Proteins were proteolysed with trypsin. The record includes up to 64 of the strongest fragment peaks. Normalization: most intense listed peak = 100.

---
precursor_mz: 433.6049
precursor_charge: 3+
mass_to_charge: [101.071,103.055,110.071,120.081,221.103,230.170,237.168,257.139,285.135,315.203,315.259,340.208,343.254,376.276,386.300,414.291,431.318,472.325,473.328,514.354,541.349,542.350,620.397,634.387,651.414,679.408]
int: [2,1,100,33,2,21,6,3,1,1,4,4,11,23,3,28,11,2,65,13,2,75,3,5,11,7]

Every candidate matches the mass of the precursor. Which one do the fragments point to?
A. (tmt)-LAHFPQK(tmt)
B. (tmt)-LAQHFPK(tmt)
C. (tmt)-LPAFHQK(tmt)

Option B, (tmt)-LAQHFPK(tmt). Matched b and y ion counts: 3 for A, 9 for B and 2 for C.

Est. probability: 0.99
Marked peaks:
imm H: 110.071
b3: 542.350
y2: 473.328
imm F: 120.081
b2: 414.291
y1: 376.276
intact tag: 230.170
a3: 514.354
a4: 651.414
b1: 343.254
b4: 679.408
y2 2+: 237.168
a1: 315.259
b4 2+: 340.208
y3: 620.397
a2: 386.300
HF-CO internal: 257.139
imm Q: 101.071
HF internal: 285.135